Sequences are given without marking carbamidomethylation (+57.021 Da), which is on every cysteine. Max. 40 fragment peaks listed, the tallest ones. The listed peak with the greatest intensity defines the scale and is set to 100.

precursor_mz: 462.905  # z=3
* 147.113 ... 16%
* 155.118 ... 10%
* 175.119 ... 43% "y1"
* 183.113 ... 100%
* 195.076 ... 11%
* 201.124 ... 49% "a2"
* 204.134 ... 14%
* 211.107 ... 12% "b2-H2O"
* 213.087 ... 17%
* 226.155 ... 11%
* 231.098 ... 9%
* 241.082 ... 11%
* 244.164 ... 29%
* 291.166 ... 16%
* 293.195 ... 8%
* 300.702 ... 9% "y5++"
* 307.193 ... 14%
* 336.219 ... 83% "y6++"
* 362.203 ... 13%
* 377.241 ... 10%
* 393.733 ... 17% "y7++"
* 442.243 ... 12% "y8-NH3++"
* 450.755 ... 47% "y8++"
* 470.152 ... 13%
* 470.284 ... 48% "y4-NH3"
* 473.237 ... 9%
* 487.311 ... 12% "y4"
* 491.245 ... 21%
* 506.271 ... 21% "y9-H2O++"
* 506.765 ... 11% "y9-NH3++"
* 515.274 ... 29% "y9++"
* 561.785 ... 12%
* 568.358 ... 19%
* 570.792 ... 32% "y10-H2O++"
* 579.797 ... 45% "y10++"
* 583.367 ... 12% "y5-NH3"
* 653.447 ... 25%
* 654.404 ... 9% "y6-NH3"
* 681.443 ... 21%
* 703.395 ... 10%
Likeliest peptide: EVEENDAIGVRR
Estimated confidence: 99%
Formula: C56H95N19O22
Calculated mass: 1385.6899 Da
Share of listed intensity explained: 54%
Measured neutral mass: 1385.693 Da
Order taken from the database: E1-V2, G9-R11

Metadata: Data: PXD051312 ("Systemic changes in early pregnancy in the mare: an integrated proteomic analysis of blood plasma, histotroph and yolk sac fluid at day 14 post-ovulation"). The sample originates from Equus caballus. Peptides were produced with trypsin as the protease. The experiment used HCD for fragmentation.